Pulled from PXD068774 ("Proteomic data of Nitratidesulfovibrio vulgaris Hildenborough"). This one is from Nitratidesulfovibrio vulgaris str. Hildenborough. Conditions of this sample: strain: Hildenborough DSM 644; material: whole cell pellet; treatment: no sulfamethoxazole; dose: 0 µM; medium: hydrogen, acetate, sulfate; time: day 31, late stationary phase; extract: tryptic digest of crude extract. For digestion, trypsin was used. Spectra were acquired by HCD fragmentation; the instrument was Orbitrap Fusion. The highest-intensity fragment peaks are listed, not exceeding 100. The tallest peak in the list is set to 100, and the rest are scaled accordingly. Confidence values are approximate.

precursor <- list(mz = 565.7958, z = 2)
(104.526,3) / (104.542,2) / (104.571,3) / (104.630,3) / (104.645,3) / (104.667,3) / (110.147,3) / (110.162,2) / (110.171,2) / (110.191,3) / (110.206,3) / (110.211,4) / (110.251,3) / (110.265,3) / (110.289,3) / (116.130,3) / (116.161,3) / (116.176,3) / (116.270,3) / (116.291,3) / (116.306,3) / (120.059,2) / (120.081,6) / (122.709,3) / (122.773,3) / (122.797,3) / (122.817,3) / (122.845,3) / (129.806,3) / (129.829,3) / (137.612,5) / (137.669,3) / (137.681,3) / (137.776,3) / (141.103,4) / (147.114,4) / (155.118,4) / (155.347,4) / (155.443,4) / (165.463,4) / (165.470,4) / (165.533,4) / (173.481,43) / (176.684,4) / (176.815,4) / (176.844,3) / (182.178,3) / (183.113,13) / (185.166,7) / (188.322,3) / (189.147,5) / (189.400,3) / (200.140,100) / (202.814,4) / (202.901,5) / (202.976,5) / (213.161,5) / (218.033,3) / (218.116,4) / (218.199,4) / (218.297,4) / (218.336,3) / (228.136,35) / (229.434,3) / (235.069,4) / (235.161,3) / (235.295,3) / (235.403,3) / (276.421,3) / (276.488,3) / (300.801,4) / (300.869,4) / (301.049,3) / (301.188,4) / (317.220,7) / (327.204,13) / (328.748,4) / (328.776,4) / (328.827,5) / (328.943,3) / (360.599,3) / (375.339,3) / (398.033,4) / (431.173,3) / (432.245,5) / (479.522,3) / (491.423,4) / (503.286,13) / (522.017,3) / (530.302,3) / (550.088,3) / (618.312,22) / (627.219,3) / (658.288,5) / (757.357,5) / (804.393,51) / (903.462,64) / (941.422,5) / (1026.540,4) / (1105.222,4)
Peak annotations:
200.140 a2
903.462 y8
804.393 y7
228.136 b2
618.312 y6
503.286 y5
327.204 b3
317.220 y3
185.166 int(IV-CO)
432.245 y4
213.161 int(IV)
147.114 y1
Likeliest peptide: NIVWDADAVK, 99%
Monoisotopic mass: 1129.5768 Da | Intensity explained: 48% | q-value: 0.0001 | From protein: AMP-binding enzyme family protein (DVU_3119, Q726I8) | Organism: Nitratidesulfovibrio vulgaris